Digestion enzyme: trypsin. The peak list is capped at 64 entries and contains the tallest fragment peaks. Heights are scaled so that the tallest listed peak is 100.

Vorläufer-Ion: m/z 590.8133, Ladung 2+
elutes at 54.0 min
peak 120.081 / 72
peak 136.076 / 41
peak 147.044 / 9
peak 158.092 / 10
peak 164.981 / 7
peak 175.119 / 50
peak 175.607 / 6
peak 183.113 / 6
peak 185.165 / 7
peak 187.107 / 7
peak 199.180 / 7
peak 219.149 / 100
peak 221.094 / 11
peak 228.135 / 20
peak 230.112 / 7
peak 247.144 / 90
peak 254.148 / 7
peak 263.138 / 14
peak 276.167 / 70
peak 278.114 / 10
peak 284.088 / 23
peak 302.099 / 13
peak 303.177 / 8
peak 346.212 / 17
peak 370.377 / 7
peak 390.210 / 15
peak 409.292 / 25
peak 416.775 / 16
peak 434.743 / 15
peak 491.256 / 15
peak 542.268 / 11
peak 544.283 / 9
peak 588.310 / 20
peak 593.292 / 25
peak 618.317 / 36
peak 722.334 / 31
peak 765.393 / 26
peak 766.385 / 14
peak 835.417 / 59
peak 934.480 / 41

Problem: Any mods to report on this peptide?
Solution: No modifications to list.

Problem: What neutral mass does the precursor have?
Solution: Applying (m/z − 1.00728) × 2 yields 1179.612 Da.

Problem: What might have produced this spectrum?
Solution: VFVLETTDTR
Confidence: very high, 99%
Runners-up: -

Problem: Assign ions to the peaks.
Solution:
- a2, 219.149
- b2, 247.144
- F immonium, 120.081
- y2, 276.167
- y7, 835.417
- y1, 175.119
- y8, 934.480
- y6, 722.334
- y5, 593.292
- b3, 346.212
- y1-NH3, 158.092

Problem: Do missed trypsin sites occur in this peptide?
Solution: Zero missed sites.

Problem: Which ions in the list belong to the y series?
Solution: y1, y2, y5, y6, y7 and y8.